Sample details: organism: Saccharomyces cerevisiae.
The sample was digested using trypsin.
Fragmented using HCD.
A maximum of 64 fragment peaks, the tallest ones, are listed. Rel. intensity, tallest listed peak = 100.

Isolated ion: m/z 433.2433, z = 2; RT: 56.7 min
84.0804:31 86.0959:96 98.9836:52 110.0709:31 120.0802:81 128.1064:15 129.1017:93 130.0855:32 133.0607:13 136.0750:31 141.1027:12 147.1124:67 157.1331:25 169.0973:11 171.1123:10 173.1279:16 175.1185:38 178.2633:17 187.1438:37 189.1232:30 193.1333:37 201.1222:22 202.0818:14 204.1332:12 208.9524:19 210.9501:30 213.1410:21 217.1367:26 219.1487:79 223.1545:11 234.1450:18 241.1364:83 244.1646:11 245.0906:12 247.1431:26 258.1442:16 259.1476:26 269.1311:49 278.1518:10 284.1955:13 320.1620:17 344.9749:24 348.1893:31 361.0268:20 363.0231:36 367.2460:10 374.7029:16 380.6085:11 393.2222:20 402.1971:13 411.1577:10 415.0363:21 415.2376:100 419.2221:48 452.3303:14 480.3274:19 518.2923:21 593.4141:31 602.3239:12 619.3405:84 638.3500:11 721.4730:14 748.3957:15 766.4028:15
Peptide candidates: {"VFTVANSK": 0.99}
Mods: none
Calculated monoisotopic mass: 864.4705 Da
Error: +1.8 ppm
Bond coverage: 7 of 7
Observed mass: 864.472 Da
Residues the ladder does not order: none
Ion assignments:
- y1-18, 129.1017
- y6, 619.3405
- imm F, 120.0802
- a2, 219.1487
- y1, 147.1124
- y4, 419.2221
- y1-17, 130.0855
- imm K-17, 84.0804
- b3, 348.1893
- b2, 247.1431
- b5, 518.2923
- y2, 234.1450
- y7-18(2+), 374.7029
- y7, 766.4028
- y7-18, 748.3957
- y4-17, 402.1971